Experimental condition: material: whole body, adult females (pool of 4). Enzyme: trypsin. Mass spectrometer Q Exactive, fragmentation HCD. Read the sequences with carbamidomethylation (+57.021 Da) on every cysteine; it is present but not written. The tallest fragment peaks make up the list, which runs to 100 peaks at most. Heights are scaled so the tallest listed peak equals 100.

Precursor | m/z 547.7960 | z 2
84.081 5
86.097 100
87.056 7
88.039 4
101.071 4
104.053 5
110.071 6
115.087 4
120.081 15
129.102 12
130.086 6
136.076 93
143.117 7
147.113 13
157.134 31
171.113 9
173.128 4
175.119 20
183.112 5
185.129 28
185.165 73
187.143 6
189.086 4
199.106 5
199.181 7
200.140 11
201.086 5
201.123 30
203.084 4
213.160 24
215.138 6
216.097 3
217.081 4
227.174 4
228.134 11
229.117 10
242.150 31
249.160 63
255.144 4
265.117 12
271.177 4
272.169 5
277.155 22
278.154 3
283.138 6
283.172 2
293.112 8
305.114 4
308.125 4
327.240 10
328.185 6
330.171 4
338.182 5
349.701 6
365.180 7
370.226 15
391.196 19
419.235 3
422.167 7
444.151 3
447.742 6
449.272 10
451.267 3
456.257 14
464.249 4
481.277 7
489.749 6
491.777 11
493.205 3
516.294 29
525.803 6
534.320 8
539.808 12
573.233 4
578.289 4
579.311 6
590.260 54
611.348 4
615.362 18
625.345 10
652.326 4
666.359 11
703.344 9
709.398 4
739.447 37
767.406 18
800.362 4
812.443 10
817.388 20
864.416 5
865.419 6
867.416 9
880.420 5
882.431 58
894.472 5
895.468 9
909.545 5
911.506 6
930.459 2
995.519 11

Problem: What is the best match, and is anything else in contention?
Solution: VLDTSQIYR (0.99)

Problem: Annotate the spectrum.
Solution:
- 86.097: imm L/I
- 136.076: imm Y
- 185.165: a2
- 882.431: y7
- 213.160: b2
- 175.119: y1
- 767.406: y6
- 995.519: y8
- 666.359: y5
- 489.749: y8-NH3++
- 328.185: b3
- 338.182: y2
- 864.416: y7-H2O
- 101.071: imm Q
- 88.039: imm D
- 451.267: y3

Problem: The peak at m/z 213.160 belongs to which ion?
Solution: The peak at m/z 213.160 belongs to b2, i.e. the first 2 residues (VL), charge 1+.

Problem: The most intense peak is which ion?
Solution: Ion imm L/I is the peak at m/z 86.097: the immonium ion of leucine or isoleucine.

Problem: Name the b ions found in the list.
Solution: b2 and b3.

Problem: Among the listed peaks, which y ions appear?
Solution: y1, y2, y3, y5, y6, y7 and y8.